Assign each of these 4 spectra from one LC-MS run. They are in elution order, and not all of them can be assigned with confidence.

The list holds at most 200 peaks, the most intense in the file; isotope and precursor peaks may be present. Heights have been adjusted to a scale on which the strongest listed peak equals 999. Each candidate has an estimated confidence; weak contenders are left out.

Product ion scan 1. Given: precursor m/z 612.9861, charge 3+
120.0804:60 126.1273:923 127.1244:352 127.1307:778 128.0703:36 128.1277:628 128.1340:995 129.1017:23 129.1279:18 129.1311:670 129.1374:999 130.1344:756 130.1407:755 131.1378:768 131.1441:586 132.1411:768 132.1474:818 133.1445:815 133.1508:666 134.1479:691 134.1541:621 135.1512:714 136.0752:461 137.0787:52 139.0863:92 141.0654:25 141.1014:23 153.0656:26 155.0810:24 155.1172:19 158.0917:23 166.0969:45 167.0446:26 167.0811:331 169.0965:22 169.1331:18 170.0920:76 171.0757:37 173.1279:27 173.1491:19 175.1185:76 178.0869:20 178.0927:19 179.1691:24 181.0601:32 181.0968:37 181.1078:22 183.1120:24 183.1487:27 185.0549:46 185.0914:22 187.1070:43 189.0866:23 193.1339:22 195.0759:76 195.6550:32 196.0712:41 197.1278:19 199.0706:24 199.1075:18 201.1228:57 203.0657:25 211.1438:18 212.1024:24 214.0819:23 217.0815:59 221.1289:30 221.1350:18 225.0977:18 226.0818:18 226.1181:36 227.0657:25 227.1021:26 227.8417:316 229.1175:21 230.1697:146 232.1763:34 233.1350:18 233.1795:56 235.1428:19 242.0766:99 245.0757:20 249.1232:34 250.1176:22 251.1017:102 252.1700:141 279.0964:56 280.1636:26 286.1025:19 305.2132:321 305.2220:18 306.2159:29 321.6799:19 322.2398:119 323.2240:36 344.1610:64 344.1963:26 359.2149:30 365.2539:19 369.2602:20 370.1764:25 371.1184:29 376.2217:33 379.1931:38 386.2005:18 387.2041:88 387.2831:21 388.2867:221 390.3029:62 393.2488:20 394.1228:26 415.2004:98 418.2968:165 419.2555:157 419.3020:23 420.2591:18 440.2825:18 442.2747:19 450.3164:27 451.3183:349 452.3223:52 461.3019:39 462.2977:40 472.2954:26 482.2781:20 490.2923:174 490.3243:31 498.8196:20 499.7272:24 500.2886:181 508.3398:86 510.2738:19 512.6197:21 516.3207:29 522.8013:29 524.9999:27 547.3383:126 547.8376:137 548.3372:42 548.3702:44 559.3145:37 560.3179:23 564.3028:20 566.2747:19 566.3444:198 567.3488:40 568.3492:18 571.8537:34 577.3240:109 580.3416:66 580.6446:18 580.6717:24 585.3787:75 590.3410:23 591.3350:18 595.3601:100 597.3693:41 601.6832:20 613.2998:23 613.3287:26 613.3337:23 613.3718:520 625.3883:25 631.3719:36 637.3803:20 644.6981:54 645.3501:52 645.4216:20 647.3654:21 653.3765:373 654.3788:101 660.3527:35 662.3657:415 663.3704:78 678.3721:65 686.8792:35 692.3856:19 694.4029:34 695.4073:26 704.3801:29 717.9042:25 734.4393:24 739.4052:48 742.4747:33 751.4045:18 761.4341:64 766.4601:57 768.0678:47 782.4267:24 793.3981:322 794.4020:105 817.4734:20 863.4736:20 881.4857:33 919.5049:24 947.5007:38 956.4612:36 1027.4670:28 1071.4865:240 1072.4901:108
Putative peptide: (+304.21)-NASTDYDLSDK(+304.21) [99%]
Mods: a TMTpro tag on the N-terminus and a TMTpro tag on K11
Monoisotopic mass: 1835.9398 Da
Share of listed intensity explained: 69%
Bond coverage: 10 of 10
Taxon: Homo sapiens
Ion assignments: y1+ = 451.3183 | y2+ = 566.3444 | y3+ = 653.3765 | y4+ = 766.4601 | y5+ = 881.4857 | b1+ = 419.2555 | b2+ = 490.2923 | b3+ = 577.3240 | b4+ = 678.3721 | b5+ = 793.3981 | b6+ = 956.4612 | b7+ = 1071.4865 | y2-H2O+ = 548.3372 | y5-H2O+ = 863.4736 | b3-H2O+ = 559.3145 | a2+ = 462.2977 | DYD internal = 394.1228 | Y immonium = 136.0752 | whole tag = 305.2132 | tag reporter = 126.1273 | tag reporter = 127.1244 | tag reporter = 127.1307 | tag reporter = 128.1277 | tag reporter = 128.1340 | tag reporter = 129.1279 | tag reporter = 129.1311 | tag reporter = 129.1374 | tag reporter = 130.1344 | tag reporter = 130.1407 | tag reporter = 131.1378 | tag reporter = 131.1441 | tag reporter = 132.1411 | tag reporter = 132.1474 | tag reporter = 133.1445 | tag reporter = 133.1508 | tag reporter = 134.1479 | tag reporter = 134.1541 | tag reporter = 135.1512 | Y immonium isotope = 137.0787 | whole tag isotope = 306.2159 | b1+ isotope = 420.2591 | y1+ isotope = 452.3223 | b3-H2O+ isotope = 560.3179 | y2+ isotope = 567.3488 | y2+ 2nd isotope = 568.3492 | y3+ isotope = 654.3788 | b5+ isotope = 794.4020 | b7+ isotope = 1072.4901

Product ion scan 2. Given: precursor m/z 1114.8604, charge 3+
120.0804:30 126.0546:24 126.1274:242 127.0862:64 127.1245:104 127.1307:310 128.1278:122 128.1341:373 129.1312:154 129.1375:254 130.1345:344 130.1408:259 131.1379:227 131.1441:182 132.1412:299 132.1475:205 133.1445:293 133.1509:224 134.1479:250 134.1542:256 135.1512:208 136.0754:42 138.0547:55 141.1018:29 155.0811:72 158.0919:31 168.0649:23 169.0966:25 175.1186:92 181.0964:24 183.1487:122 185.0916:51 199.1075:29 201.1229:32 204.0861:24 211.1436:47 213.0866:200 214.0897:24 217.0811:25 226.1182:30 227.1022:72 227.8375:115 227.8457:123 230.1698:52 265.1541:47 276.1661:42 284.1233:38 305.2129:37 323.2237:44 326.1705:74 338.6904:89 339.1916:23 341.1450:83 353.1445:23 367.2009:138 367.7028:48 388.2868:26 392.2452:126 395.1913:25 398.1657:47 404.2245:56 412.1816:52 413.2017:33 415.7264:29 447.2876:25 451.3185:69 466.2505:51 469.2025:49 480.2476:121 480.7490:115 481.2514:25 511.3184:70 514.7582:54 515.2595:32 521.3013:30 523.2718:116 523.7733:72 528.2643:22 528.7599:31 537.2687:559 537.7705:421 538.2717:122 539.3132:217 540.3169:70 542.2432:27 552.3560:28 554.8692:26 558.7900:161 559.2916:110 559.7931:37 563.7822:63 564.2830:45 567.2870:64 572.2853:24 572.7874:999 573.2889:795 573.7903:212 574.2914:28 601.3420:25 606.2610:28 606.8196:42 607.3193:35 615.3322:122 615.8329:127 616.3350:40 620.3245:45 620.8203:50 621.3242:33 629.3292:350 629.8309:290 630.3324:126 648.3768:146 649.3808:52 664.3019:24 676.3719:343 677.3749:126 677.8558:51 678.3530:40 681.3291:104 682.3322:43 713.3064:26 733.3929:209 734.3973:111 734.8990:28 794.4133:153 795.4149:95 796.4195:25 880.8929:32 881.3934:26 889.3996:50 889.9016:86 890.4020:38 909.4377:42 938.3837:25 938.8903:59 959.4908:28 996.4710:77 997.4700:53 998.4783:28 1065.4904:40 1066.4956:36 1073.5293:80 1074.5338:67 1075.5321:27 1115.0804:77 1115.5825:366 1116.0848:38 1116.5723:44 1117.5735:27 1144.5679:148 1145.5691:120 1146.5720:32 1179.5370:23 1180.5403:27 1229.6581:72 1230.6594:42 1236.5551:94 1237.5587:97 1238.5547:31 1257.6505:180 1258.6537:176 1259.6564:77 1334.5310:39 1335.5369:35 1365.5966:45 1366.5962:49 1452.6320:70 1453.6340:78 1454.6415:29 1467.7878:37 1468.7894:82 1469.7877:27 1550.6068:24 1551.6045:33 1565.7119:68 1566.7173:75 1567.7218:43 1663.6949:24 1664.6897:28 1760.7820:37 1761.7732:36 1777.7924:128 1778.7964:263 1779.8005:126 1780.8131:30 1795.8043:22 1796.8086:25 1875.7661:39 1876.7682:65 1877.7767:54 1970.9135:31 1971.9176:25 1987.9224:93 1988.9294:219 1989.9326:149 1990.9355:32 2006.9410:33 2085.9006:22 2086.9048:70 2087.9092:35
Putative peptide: (+304.21)-SFHGPENAIPIPDLSEGNS(+79.97)SDINYQTR [95%]
Mods: a TMTpro tag on the N-terminus and phosphorylation on S19
Monoisotopic mass: 3341.5526 Da
Share of listed intensity explained: 84%
Bond coverage: 22 of 26
Taxon: Homo sapiens
Ion assignments: y1+ = 175.1186 | y2+ = 276.1661 | y3+ = 404.2245 | y4+ = 567.2870 | y5+ = 681.3291 | y6+ = 794.4133 | y7+ = 909.4377 | y8+ = 996.4710 | y11+ = 1334.5310 | y13+ = 1550.6068 | y14+ = 1663.6949 | y16+ = 1875.7661 | y16++ = 938.3837 | y18+ = 2085.9006 | b1+ = 392.2452 | b2+ = 539.3132 | b3+ = 676.3719 | b3++ = 338.6904 | b4+ = 733.3929 | b4++ = 367.2009 | b5++ = 415.7264 | b6+ = 959.4908 | b6++ = 480.2476 | b7+ = 1073.5293 | b7++ = 537.2687 | b8+ = 1144.5679 | b8++ = 572.7874 | b9+ = 1257.6505 | b9++ = 629.3292 | b10++ = 677.8558 | b11+ = 1467.7878 | y1-NH3+ = 158.0919 | y5-NH3+ = 664.3019 | y9-H3PO4+ = 1065.4904 | y10-H3PO4+ = 1179.5370 | y11-H3PO4+ = 1236.5551 | y12-H3PO4+ = 1365.5966 | y13-H3PO4+ = 1452.6320 | y14-H3PO4+ = 1565.7119 | y16-H3PO4+ = 1777.7924 | y16-H3PO4++ = 889.3996 | y18-H3PO4+ = 1987.9224 | b2-H2O+ = 521.3013 | b7-H2O++ = 528.2643 | b7-NH3++ = 528.7599 | b8-H2O++ = 563.7822 | b9-H2O++ = 620.3245 | b9-NH3++ = 620.8203 | a2+ = 511.3184 | a3+ = 648.3768 | a8+ = 1116.5723 | a9+ = 1229.6581 | GP-CO internal = 127.0862 | GP internal = 155.0811 | IP-CO internal = 183.1487 | PD-CO internal = 185.0916 | PE-CO internal = 199.1075 | LS internal = 201.1229 | IP internal = 211.1436 | PD internal = 213.0866 | SE internal = 217.0811 | PE internal = 227.1022 | GPE internal = 284.1233 | IPD internal = 326.1705 | PEN internal = 341.1450 | GPEN internal = 398.1657 | PENA internal = 412.1816 | PDLS internal = 413.2017 | PDLSE internal = 542.2432 | F immonium = 120.0804 | Y immonium = 136.0754 | whole tag = 305.2129 | tag reporter = 126.1274 | tag reporter = 127.1245 | tag reporter = 127.1307 | tag reporter = 128.1278 | tag reporter = 128.1341 | tag reporter = 129.1312 | tag reporter = 129.1375 | tag reporter = 130.1345 | tag reporter = 130.1408 | tag reporter = 131.1379 | tag reporter = 131.1441 | tag reporter = 132.1412 | tag reporter = 132.1475 | tag reporter = 133.1445 | tag reporter = 133.1509 | tag reporter = 134.1479 | tag reporter = 134.1542 | tag reporter = 135.1512 | PD internal isotope = 214.0897 | b3++ isotope = 339.1916 | b4++ isotope = 367.7028 | b6++ isotope = 480.7490 | b6++ 2nd isotope = 481.2514 | b7++ isotope = 537.7705 | b7++ 2nd isotope = 538.2717 | b2+ isotope = 540.3169 | b8-H2O++ isotope = 564.2830 | b8++ isotope = 573.2889 | b8++ 2nd isotope = 573.7903 | b8++ 3rd isotope = 574.2914 | b9-NH3++ isotope = 621.3242 | b9++ isotope = 629.8309 | b9++ 2nd isotope = 630.3324 | a3+ isotope = 649.3808 | b3+ isotope = 677.3749 | b10++ isotope = 678.3530 | y5+ isotope = 682.3322 | b4+ isotope = 734.3973 | y6+ isotope = 795.4149 | y6+ 2nd isotope = 796.4195 | y16-H3PO4++ isotope = 889.9016 | y16-H3PO4++ 2nd isotope = 890.4020 | y8+ isotope = 997.4700 | y8+ 2nd isotope = 998.4783 | y9-H3PO4+ isotope = 1066.4956 | b7+ isotope = 1074.5338 | b7+ 2nd isotope = 1075.5321 | a8+ isotope = 1117.5735 | b8+ isotope = 1145.5691 | b8+ 2nd isotope = 1146.5720 | y10-H3PO4+ isotope = 1180.5403 | a9+ isotope = 1230.6594 | y11-H3PO4+ isotope = 1237.5587 | y11-H3PO4+ 2nd isotope = 1238.5547 | b9+ isotope = 1258.6537 | b9+ 2nd isotope = 1259.6564 | y11+ isotope = 1335.5369 | y12-H3PO4+ isotope = 1366.5962 | y13-H3PO4+ isotope = 1453.6340 | y13-H3PO4+ 2nd isotope = 1454.6415 | y13+ isotope = 1551.6045 | y14-H3PO4+ isotope = 1566.7173 | y14-H3PO4+ 2nd isotope = 1567.7218 | y14+ isotope = 1664.6897 | y16-H3PO4+ isotope = 1778.7964 | y16-H3PO4+ 2nd isotope = 1779.8005 | y16-H3PO4+ 3rd isotope = 1780.8131 | y16+ isotope = 1876.7682 | y16+ 2nd isotope = 1877.7767 | y18-H3PO4+ isotope = 1988.9294 | y18-H3PO4+ 2nd isotope = 1989.9326 | y18-H3PO4+ 3rd isotope = 1990.9355

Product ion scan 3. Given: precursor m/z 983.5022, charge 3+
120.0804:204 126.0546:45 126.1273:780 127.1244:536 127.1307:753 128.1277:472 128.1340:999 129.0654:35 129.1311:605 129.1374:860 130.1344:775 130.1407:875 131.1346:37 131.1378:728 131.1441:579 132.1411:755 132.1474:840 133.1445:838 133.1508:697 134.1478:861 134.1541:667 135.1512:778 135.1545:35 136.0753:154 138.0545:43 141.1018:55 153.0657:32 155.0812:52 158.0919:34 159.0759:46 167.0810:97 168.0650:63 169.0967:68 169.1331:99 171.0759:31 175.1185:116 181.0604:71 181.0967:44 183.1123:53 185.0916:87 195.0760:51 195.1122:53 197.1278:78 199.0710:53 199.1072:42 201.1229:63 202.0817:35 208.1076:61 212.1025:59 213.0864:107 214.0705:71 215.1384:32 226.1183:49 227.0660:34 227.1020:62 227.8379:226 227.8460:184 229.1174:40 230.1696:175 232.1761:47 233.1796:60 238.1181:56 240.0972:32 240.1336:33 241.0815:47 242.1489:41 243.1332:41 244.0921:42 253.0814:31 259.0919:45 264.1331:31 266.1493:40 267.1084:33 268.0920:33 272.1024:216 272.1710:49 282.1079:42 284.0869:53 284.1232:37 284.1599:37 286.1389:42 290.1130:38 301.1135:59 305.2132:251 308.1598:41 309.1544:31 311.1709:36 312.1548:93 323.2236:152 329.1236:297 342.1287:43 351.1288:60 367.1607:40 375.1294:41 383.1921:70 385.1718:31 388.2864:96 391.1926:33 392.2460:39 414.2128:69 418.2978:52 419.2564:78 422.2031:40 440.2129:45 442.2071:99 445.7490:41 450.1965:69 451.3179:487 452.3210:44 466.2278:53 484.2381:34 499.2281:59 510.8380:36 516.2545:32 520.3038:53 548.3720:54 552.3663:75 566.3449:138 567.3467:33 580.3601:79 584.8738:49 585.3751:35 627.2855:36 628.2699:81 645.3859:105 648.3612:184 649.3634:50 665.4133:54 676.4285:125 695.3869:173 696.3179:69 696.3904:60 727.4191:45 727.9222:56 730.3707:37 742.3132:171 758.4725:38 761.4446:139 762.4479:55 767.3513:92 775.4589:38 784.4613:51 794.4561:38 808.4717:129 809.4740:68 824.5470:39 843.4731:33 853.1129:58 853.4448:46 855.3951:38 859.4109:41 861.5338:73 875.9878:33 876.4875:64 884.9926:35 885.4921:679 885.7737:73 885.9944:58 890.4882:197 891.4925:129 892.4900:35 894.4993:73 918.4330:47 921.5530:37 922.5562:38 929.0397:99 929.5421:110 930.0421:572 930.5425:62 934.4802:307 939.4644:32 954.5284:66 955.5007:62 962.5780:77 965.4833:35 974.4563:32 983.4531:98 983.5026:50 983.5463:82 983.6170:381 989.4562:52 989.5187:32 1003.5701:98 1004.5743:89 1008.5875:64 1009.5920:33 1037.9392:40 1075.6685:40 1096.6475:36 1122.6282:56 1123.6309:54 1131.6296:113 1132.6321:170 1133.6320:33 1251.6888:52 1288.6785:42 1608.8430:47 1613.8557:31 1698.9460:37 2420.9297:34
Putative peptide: (+304.21)-NTQIELQSS(+79.97)PDVQNSLLEDK(+304.21) isolated at M+2 [80%] / (+304.21)-NTQIELQS(+79.97)SPDVQNSLLEDK(+304.21) isolated at M+2 [15%]
The peaks do not settle the modification site.
Taxon: Homo sapiens
Ion assignments (best match): y1+ = 451.3179 | y2+ = 566.3449 | y3+ = 695.3869 | y4+ = 808.4717 | y5+ = 921.5530 | y6+ = 1008.5875 | y7+ = 1122.6282 | b1+ = 419.2564 | b2+ = 520.3038 | b3+ = 648.3612 | b4+ = 761.4446 | b5+ = 890.4882 | b6+ = 1003.5701 | b7+ = 1131.6296 | whole tag = 305.2132 | tag reporter = 126.1273 | tag reporter = 127.1244 | tag reporter = 127.1307 | tag reporter = 128.1277 | tag reporter = 128.1340 | tag reporter = 129.1311 | tag reporter = 129.1374 | tag reporter = 130.1344 | tag reporter = 130.1407 | tag reporter = 131.1346 | tag reporter = 131.1378 | tag reporter = 131.1441 | tag reporter = 132.1411 | tag reporter = 132.1474 | tag reporter = 133.1445 | tag reporter = 133.1508 | tag reporter = 134.1478 | tag reporter = 134.1541 | tag reporter = 135.1512 | tag reporter = 135.1545 | y1+ isotope = 452.3210 | y2+ isotope = 567.3467 | b3+ isotope = 649.3634 | y3+ isotope = 696.3904 | b4+ isotope = 762.4479 | y4+ isotope = 809.4740 | b5+ isotope = 891.4925 | b5+ 2nd isotope = 892.4900 | y5+ isotope = 922.5562 | b6+ isotope = 1004.5743 | y6+ isotope = 1009.5920 | y7+ isotope = 1123.6309 | b7+ isotope = 1132.6321 | b7+ 2nd isotope = 1133.6320

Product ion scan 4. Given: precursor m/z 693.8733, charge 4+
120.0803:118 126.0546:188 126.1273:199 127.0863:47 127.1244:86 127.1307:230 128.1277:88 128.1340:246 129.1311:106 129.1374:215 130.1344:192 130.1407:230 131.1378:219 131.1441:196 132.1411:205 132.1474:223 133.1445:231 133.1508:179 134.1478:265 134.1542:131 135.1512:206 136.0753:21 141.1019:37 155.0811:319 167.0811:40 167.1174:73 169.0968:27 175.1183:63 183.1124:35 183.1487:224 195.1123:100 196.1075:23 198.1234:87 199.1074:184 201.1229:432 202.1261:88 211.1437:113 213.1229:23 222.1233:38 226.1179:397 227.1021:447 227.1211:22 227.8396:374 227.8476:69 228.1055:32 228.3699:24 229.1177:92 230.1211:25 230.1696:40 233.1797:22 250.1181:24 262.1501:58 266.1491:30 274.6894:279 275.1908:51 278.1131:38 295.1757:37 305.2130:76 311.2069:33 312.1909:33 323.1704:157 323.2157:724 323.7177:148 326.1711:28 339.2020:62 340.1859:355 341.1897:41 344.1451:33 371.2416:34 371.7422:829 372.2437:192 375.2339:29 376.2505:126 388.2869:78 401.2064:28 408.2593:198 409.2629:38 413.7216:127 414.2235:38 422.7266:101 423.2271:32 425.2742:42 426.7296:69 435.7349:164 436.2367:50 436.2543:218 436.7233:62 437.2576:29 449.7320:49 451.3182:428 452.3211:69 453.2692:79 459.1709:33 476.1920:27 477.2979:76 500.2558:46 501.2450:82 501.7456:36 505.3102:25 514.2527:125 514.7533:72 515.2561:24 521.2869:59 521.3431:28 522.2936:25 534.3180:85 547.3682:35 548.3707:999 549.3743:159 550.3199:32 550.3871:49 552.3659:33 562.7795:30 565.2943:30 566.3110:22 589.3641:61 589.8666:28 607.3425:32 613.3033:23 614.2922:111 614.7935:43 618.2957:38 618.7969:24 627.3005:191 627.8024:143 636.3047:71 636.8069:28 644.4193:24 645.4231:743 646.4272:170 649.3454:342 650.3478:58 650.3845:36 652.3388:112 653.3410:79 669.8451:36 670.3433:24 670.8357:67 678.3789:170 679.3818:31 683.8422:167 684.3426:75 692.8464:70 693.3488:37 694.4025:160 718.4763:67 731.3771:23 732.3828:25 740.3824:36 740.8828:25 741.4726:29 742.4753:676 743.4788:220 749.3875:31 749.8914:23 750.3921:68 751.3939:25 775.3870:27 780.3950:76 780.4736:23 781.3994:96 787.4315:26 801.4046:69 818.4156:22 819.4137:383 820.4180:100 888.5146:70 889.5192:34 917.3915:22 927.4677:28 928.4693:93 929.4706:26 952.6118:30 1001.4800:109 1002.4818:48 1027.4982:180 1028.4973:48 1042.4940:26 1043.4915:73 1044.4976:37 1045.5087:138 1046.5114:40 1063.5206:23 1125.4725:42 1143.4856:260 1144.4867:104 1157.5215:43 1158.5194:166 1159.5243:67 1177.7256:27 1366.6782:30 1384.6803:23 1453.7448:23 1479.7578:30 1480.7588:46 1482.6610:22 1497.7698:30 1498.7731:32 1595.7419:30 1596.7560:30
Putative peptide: (+304.21)-ATGDTS(+79.97)PEPELLPGAPLPPPK(+304.21) [98%]
Mods: a TMTpro tag on the N-terminus, phosphorylation on S6 and a TMTpro tag on K21
Monoisotopic mass: 2771.4644 Da
Share of listed intensity explained: 65%
Bond coverage: 14 of 20
Taxon: Homo sapiens
Ion assignments: y1+ = 451.3182 | y2+ = 548.3707 | y2++ = 274.6894 | y3+ = 645.4231 | y3++ = 323.2157 | y4+ = 742.4753 | y4++ = 371.7422 | y6+ = 952.6118 | y9+ = 1177.7256 | y9++ = 589.3641 | b1+ = 376.2505 | b2+ = 477.2979 | b3+ = 534.3180 | b4+ = 649.3454 | b5+ = 750.3921 | b6+ = 917.3915 | b8+ = 1143.4856 | b11+ = 1482.6610 | b12+ = 1595.7419 | b5-H2O+ = 732.3828 | b6-H3PO4+ = 819.4137 | b8-H3PO4+ = 1045.5087 | b8-H2O+ = 1125.4725 | b11-H3PO4+ = 1384.6803 | b12-H3PO4+ = 1497.7698 | PG-CO internal = 127.0863 | AP-CO internal = 141.1019 | PG internal = 155.0811 | PP-CO internal = 167.1174 | AP internal = 169.0968 | LP-CO internal = 183.1487 | PP internal = 195.1123 | PE-CO internal = 199.1074 | LP internal = 211.1437 | PGA internal = 226.1179 | PE internal = 227.1021 | PGAP internal = 323.1704 | LPGA internal = 339.2020 | PEL internal = 340.1859 | PGAPL internal = 436.2543 | PELL internal = 453.2692 | PELLP internal = 550.3199 | PELLPG internal = 607.3425 | whole tag = 305.2130 | tag reporter = 126.1273 | tag reporter = 127.1244 | tag reporter = 127.1307 | tag reporter = 128.1277 | tag reporter = 128.1340 | tag reporter = 129.1311 | tag reporter = 129.1374 | tag reporter = 130.1344 | tag reporter = 130.1407 | tag reporter = 131.1378 | tag reporter = 131.1441 | tag reporter = 132.1411 | tag reporter = 132.1474 | tag reporter = 133.1445 | tag reporter = 133.1508 | tag reporter = 134.1478 | tag reporter = 134.1542 | tag reporter = 135.1512 | PGA internal isotope = 227.1211 | y2++ isotope = 275.1908 | y3++ isotope = 323.7177 | PEL internal isotope = 341.1897 | y4++ isotope = 372.2437 | PGAPL internal isotope = 437.2576 | y1+ isotope = 452.3211 | y2+ isotope = 549.3743 | y9++ isotope = 589.8666 | y3+ isotope = 646.4272 | b4+ isotope = 650.3478 | y4+ isotope = 743.4788 | b5+ isotope = 751.3939 | b6-H3PO4+ isotope = 820.4180 | b8-H3PO4+ isotope = 1046.5114 | b8+ isotope = 1144.4867 | b12-H3PO4+ isotope = 1498.7731 | b12+ isotope = 1596.7560

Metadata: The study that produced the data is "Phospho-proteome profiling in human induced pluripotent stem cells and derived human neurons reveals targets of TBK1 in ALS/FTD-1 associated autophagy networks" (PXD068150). The sample analysed here came from Homo sapiens. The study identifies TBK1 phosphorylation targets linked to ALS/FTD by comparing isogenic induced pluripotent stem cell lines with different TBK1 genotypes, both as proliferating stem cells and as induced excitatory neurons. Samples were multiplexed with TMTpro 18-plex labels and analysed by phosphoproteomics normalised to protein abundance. Experimental condition: method: TMTpro 18-plex, Orbitrap HCD MS2. Enzyme used for proteolysis: trypsin. Note that fragmentation was by HCD.